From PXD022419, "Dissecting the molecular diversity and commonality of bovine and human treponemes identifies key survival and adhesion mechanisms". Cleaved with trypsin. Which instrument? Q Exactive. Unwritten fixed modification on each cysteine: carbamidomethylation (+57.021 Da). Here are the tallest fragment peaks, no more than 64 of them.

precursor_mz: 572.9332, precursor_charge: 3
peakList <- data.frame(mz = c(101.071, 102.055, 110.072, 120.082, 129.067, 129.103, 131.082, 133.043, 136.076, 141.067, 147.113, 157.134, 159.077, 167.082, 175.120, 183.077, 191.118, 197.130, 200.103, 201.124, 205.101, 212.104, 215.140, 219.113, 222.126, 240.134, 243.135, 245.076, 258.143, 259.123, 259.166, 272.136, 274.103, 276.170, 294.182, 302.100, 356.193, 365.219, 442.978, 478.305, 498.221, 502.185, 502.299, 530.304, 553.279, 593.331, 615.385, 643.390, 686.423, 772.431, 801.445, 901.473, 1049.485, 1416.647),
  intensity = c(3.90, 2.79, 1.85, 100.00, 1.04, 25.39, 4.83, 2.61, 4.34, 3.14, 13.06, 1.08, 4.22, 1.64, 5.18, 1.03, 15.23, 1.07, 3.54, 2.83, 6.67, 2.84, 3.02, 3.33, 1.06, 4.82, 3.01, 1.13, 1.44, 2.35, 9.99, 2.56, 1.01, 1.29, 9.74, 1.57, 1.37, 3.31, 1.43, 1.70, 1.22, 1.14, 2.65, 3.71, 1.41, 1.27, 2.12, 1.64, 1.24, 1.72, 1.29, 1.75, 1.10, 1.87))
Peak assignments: y1 at 147.113; y2 at 294.182; y3 at 365.219; y4 at 478.305; y5 at 593.331; b2 at 219.113; y1-H2O at 129.103; y2-H2O at 276.170; y9-CH4SO at 1049.485; a2 at 191.118; int. AQ at 200.103; int. EK-H2O at 240.134; int. DE at 245.076; int. EK at 258.143; imm. Q at 101.071; imm. E at 102.055; imm. F at 120.082
Proposed peptides: {"FAQEKEM[+15.9949]DEDLAFK": "90%"}
Modifications: oxidation on M7
Intensity explained: 67%
Cleavages seen: 6 of 13
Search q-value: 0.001
Further peaks fit a co-eluting peptide: ASADDALNQIK [z=2] - b2 at 159.077; y4 at 502.299; y5 at 615.385; y6 at 686.423; y7 at 801.445